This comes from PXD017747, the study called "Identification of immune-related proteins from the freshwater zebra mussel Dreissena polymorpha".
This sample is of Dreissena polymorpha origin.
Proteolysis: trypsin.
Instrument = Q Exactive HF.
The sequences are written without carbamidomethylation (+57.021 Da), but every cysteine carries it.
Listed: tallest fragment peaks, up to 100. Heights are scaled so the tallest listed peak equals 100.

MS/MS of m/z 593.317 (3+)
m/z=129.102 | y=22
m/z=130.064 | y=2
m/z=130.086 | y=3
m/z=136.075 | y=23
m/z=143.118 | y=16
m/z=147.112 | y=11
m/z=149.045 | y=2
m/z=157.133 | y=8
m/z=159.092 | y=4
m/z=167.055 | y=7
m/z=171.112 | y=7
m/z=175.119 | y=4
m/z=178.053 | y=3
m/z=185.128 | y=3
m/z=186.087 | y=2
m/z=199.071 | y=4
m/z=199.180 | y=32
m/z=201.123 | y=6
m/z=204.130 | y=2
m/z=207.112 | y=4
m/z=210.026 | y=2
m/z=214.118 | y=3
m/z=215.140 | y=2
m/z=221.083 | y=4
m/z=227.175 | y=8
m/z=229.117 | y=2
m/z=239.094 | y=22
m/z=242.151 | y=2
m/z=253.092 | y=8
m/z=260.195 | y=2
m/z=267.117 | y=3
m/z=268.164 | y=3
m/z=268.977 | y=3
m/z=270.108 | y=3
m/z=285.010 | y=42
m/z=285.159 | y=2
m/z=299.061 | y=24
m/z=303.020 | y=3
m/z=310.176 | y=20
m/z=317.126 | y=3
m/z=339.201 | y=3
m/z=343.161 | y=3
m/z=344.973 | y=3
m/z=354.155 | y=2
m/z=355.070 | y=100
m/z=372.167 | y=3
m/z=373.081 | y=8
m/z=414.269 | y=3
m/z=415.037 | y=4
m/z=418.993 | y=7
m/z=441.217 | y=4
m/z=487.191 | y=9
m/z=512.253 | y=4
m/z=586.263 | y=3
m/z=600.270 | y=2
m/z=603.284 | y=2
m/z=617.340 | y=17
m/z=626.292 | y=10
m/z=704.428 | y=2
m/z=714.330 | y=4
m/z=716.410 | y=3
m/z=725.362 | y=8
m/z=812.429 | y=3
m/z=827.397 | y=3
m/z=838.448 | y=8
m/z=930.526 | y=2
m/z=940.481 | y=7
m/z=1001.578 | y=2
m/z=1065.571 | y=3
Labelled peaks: {"y1": 147.112, "y2": 310.176, "y3": 441.217, "y4": 512.253, "y5": 626.292, "y6": 725.362, "y7": 838.448, "y9": 1065.571, "b2": 227.175, "b7": 812.429, "b8": 940.481, "y1-H2O": 129.102, "y1-NH3": 130.086, "a2": 199.180, "int(NAM)": 317.126, "int(DVQ)": 343.161, "int(SFH-H2O)": 354.155, "int(SFH)": 372.167, "int(SFHD)": 487.191, "Imm-Y": 136.075}
Putative peptide: LLSFHDVQIVNAMYK (99%)
PTMs: none | Bond coverage: 10 of 14 | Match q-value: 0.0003 | Observed mass: 1776.929 Da